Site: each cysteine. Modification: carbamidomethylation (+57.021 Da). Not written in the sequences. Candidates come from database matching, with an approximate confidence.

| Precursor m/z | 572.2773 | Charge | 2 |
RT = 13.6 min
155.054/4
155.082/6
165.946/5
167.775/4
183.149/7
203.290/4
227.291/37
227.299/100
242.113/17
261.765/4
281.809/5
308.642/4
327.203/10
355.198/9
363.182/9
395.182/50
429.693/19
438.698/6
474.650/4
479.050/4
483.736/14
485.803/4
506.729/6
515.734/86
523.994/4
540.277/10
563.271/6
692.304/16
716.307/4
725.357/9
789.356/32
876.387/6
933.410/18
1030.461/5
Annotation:
- y6, 692.304
- y7, 789.356
- y7²⁺, 395.182
- y8, 876.387
- y8²⁺, 438.698
- y9, 933.410
- y10, 1030.461
- y10²⁺, 515.734
- b4, 355.198
- y7-CH4SO, 725.357
- y7-CH4SO²⁺, 363.182
- y8-H2O²⁺, 429.693
- y10-CH4SO²⁺, 483.736
- y10-H2O²⁺, 506.729
- a2, 183.149
- a4, 327.203
- precursor-CH4SO²⁺, 540.277
- precursor-H2O²⁺, 563.271
- int PG, 155.082
- int PGS, 242.113
Leading candidate: IPGSPPESM(ox)GR [99%]
Modified residues: oxidation on M9 | Chemical formula: C47H78N14O17S | Calculated mass: 1142.5390 Da | Precursor error: +0.9 ppm | Matched intensity: 65% | Backbone bonds with an ion: 5 of 10 | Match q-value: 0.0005 | Source protein: Rab GDP dissociation inhibitor beta (GDI2, P50395) | Residues: 58-68 | Taxon: Homo sapiens | Neutral mass: 1142.540 Da | Order not shown by the fragments: P6-R11

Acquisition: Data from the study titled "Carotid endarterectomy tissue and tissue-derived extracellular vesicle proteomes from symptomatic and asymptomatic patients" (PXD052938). Taxon: Homo sapiens. Protease for the digest: trypsin. The fragmentation method was HCD, and the measurements were made on Orbitrap Exploris 480.